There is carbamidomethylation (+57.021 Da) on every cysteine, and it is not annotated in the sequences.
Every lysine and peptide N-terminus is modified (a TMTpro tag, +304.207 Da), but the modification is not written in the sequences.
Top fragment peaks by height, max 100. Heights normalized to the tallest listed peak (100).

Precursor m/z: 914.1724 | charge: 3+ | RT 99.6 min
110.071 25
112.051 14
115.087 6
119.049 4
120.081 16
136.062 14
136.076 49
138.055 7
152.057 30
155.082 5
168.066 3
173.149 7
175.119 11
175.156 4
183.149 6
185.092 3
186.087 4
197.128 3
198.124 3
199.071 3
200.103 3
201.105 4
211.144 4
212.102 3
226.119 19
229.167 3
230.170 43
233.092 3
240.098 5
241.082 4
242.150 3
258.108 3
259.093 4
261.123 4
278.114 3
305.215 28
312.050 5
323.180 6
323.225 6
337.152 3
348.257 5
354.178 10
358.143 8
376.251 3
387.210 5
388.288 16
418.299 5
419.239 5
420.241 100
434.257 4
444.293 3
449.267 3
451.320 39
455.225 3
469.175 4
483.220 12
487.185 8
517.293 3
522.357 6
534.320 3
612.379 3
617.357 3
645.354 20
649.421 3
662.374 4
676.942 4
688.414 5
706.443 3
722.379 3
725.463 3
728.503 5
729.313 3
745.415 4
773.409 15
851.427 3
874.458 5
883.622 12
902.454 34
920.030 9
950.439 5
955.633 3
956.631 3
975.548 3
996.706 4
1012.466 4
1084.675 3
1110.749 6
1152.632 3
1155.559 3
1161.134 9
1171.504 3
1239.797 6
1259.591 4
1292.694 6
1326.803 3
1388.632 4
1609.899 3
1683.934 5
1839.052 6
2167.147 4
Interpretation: DPQQEPMEEIENLKK (0.99)
Precursor error: +0.7 ppm | Explained intensity: 43% | Backbone bonds with an ion: 12 of 14 | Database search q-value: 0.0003 | Protein's organism: Homo sapiens | Observed mass: 2739.495 Da
Peak annotations:
* 305.215 = whole tag
* 354.178 = int PQQ
* 358.143 = int EPM
* 420.241 = b1
* 451.320 = y1
* 483.220 = int PQQE
* 487.185 = int EPME
* 517.293 = b2
* 617.357 = a3
* 645.354 = b3
* 676.942 = y6^2
* 729.313 = int PMEEIE
* 745.415 = a4
* 773.409 = b4
* 874.458 = a5
* 883.622 = y2
* 902.454 = b5
* 920.030 = y10^2
* 975.548 = y11-18^2
* 996.706 = y3
* 1110.749 = y4
* 1152.632 = y14-17^2
* 1161.134 = y14^2
* 1239.797 = y5
* 1259.591 = b8
* 1388.632 = b9
* 1839.052 = y10

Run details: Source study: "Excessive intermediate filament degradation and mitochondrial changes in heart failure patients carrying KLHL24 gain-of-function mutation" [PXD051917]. Sample from Homo sapiens. Enzyme: trypsin. Setup: Orbitrap Exploris 480, HCD.